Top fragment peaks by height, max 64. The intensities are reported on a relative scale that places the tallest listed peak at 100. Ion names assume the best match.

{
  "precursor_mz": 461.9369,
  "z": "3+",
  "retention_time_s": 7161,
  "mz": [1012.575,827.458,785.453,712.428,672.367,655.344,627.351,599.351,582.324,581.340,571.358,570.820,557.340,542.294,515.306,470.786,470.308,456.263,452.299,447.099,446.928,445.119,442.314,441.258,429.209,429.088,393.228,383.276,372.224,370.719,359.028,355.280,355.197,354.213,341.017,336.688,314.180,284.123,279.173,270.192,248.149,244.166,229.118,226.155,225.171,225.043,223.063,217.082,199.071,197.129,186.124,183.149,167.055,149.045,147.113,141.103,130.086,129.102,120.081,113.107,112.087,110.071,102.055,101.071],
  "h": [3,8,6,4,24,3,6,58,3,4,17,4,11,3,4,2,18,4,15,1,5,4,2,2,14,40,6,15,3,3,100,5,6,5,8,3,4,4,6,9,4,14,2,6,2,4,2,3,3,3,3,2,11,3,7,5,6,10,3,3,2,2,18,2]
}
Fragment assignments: 147.11 is y1, 244.17 is y2, 372.22 is y3, 557.34 is y4, 279.17 is y4^2+, 672.37 is y5, 336.69 is y5^2+, 785.45 is y6, 393.23 is y6^2+, 270.19 is b2, 383.28 is b3, 470.31 is b4, 599.35 is b5, 712.43 is b6, 827.46 is b7, 1012.58 is b8, 570.82 is b9^2+, 129.10 is y1-H2O, 130.09 is y1-NH3, 226.16 is y2-H2O, 354.21 is y3-H2O, 355.20 is y3-NH3, 655.34 is y5-NH3, 452.30 is b4-H2O, 581.34 is b5-H2O, 582.32 is b5-NH3, 355.28 is a3, 442.31 is a4, 571.36 is a5, 456.26 is prec-NH3^3+, 199.07 is int(SE-H2O), 217.08 is int(SE), 229.12 is int(ID), 314.18 is int(K[Carbamidomethyl]Q), 429.21 is int(DK[Carbamidomethyl]Q), 542.29 is int(IDK[Carbamidomethyl]Q), 101.07 is immonium Q, 102.06 is immonium E, 112.09 is immonium R-NH3
First choice: RIISEIDK[Carbamidomethyl]QPK [0.90]
Modifications: carbamidomethylation on K8 | Chemical formula: C60H106N18O19 | Theoretical neutral mass: 1382.7882 Da | Cleavages seen: 9 of 10 | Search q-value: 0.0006 | Protein: Putative peptidyl-prolyl cis-trans isomerase HP_0175 (HP_0175, P56112) | Residues: 172-182 | Measured neutral mass: 1382.789 Da

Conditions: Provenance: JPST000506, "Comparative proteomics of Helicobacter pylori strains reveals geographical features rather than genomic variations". Enzyme: trypsin.